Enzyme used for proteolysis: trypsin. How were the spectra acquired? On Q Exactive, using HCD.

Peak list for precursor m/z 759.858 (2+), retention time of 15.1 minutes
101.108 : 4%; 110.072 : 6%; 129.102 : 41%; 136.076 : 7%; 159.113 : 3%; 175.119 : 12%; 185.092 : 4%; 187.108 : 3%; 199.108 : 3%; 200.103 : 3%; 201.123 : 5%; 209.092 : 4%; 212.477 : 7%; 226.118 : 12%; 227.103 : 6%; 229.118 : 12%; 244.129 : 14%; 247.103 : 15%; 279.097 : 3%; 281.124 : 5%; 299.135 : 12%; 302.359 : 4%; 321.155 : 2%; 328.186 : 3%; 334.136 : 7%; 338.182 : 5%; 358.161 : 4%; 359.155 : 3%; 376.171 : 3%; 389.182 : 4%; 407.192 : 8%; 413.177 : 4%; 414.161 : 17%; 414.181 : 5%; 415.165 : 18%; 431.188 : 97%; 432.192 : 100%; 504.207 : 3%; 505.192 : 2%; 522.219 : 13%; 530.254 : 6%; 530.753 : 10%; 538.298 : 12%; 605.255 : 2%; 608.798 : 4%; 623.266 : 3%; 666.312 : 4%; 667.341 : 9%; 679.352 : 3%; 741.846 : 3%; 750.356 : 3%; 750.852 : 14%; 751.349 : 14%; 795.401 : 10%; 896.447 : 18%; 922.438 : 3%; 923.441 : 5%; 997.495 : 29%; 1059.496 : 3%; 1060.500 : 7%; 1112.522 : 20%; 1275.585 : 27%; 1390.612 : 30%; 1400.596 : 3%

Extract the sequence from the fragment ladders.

The neutral mass calculated from the precursor m/z 759.858 and charge 2+ is 1517.701 Da.

y series, C-terminal end first, starting from the mass of water plus a proton (19.018):
y1 175.119: +156.101 = R
y2 338.182: +163.063 = Y
y4 538.298: +200.116 = maybe L/I + S, or T + V; order not shown
y5 667.341: +129.043 = E
y6 795.401: +128.060 = Q
y7 896.447: +101.046 = T
y8 997.495: +101.048 = T
y9 1112.522: +115.027 = D
y10 1275.585: +163.063 = Y
y11 1390.612: +115.027 = D
The gap from the last y ion to the whole peptide (MH+) is 128.10, which corresponds to K

b ladder, read from the N-terminal end, beginning with a proton (1.007):
b2 244.129: +243.122 = maybe D + K, or R + S; order not shown
b3 407.192: +163.063 = Y
b4 522.219: +115.027 = D
b5 623.266: +101.047 = T

From these steps alone: KDYDTTQE<200.116>YR.

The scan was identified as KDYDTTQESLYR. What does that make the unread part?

200.116 Da is SL, whose residues add up to 200.116.
The whole peptide comes to 1517.700 Da, against 1517.701 measured.

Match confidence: confident
Annotated peaks:
m/z 101.108: a1
m/z 136.076: imm. Y
m/z 175.119: y1
m/z 226.118: b2-H2O
m/z 227.103: b2-NH3
m/z 244.129: b2
m/z 321.155: y2-NH3
m/z 338.182: y2
m/z 359.155: int TQE
m/z 389.182: b3-H2O
m/z 407.192: b3
m/z 504.207: b4-H2O
m/z 505.192: b4-NH3
m/z 522.219: b4
m/z 538.298: y4
m/z 605.255: b5-H2O
m/z 623.266: b5
m/z 667.341: y5
m/z 750.852: p-H2O^2
m/z 751.349: p-NH3^2
m/z 795.401: y6
m/z 896.447: y7
m/z 997.495: y8
m/z 1112.522: y9
m/z 1275.585: y10
m/z 1390.612: y11